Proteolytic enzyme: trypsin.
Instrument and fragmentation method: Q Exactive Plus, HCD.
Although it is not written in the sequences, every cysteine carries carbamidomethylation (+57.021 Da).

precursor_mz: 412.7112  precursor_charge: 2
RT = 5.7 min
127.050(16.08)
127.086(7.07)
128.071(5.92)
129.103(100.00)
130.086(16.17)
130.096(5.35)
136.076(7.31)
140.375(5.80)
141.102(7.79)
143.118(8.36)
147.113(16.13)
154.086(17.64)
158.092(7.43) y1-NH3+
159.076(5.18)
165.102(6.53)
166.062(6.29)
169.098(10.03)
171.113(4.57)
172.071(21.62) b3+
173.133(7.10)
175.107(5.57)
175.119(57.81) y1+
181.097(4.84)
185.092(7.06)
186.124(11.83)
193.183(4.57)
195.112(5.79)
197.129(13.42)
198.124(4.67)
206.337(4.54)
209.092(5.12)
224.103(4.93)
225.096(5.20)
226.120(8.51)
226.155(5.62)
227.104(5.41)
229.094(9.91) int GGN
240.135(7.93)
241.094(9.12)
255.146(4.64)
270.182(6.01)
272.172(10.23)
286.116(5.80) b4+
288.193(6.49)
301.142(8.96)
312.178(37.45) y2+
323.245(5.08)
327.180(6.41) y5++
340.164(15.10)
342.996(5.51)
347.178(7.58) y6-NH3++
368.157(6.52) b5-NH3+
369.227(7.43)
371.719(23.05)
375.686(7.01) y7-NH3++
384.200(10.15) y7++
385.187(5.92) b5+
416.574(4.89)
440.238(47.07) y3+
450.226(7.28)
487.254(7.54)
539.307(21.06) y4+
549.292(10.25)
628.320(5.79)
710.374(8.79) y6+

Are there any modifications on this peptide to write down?
No, none to report.

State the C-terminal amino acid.
R, that is, arginine.

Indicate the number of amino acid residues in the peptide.
The peptide has 8 residues.

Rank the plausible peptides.
GGGNVQHR (prob. 0.99)

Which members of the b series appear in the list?
b3, b4 and b5.

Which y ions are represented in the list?
y1, y2, y3, y4, y5, y6 and y7.